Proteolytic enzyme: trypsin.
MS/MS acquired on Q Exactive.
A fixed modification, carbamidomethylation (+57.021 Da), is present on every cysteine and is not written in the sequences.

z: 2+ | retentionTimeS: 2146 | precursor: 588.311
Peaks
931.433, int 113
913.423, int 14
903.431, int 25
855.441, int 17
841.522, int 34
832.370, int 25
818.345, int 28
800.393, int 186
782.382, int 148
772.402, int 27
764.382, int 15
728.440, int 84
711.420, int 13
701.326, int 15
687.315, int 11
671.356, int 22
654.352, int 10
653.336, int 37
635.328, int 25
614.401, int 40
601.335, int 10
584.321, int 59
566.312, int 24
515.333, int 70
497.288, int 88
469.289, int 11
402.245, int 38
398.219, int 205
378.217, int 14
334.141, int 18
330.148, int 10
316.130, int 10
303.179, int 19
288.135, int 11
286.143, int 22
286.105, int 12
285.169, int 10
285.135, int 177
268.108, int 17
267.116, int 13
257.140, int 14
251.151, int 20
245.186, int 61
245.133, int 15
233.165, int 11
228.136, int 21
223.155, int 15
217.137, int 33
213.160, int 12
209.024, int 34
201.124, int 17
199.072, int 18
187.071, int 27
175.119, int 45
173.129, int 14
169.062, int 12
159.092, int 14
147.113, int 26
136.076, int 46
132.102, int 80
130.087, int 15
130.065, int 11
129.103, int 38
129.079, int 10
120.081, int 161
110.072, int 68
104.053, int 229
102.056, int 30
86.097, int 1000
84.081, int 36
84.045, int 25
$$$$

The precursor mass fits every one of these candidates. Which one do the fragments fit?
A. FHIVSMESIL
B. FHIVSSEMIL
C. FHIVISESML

Answer: B, FHIVSSEMIL.

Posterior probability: 99%
Peaks accounted for:
mz,ion
84.045,Imm-E-H2O
86.097,Imm-L/I
102.056,Imm-E
104.053,Imm-M
110.072,Imm-H
120.081,Imm-F
132.102,y1
213.160,internal IV
217.137,internal MI-CO
223.155,internal HI-CO
245.133,internal MI
245.186,y2
251.151,internal HI
257.140,a2
285.135,b2
398.219,b3
469.289,a4
497.288,b4
566.312,b5-H2O
584.321,b5
653.336,b6-H2O
671.356,b6
772.402,a7
782.382,b7-H2O
800.393,b7
913.423,b8-H2O
931.433,b8
Probably mixed in: EGFLNVLVQR, charge 2, m/z 587.84; its peaks: y1 175.119, b2 187.071, y2 303.179, b3 334.141, y3 402.245, y4 515.333, y5 614.401, y6 728.440, y7 841.522